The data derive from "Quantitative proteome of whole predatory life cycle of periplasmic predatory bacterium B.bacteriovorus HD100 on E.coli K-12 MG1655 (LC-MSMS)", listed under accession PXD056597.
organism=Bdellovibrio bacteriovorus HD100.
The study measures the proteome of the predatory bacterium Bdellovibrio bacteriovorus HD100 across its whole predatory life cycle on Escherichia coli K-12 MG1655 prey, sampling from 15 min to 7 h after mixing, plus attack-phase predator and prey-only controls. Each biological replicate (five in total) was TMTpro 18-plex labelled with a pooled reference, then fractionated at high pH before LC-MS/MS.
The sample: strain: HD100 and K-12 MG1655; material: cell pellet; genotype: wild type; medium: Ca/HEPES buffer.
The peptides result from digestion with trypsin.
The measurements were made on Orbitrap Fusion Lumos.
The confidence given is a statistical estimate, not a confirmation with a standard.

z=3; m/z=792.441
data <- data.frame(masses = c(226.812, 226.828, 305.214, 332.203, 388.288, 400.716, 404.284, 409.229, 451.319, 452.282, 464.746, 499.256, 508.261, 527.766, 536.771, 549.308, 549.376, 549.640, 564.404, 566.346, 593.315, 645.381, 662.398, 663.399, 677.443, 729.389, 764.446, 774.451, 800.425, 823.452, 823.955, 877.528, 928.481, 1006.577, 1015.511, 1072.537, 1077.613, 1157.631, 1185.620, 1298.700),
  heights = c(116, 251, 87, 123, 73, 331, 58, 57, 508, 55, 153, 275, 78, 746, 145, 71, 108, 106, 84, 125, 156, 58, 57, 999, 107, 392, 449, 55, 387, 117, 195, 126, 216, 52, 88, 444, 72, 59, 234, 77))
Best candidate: (tmtpro)-FGGYAQSGLLAEITPDK(tmtpro)
Probability correct: 0.99
Modifications: a TMTpro tag on the N-terminus and a TMTpro tag on K17 | Formula: C96[13C]14H173N21[15N]4O32 | Calculated monoisotopic mass: 2374.3030 Da | Bond coverage: 14 of 16 | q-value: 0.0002 | Protein match: Maltose/maltodextrin-binding periplasmic protein (malE, P0AEX9) | Residues whose order the peaks leave open: G2-Y4
Peak labels: {"y1 +K(tmtpro)": 451.32, "y2 +D": 566.35, "y3 +P": 663.40, "y3^2": 332.20, "y4 +T": 764.45, "y5 +I": 877.53, "y6 +E": 1006.58, "y7 +A": 1077.61, "b1 +(tmtpro)-F": 452.28, "b4 +GGY": 729.39, "b5 +A": 800.43, "b6 +Q": 928.48, "b7 +S": 1015.51, "b8 +G": 1072.54, "b9 +L": 1185.62, "b10 +L": 1298.70, "y3-18": 645.38, "a9": 1157.63, "cleaved tag": 305.21}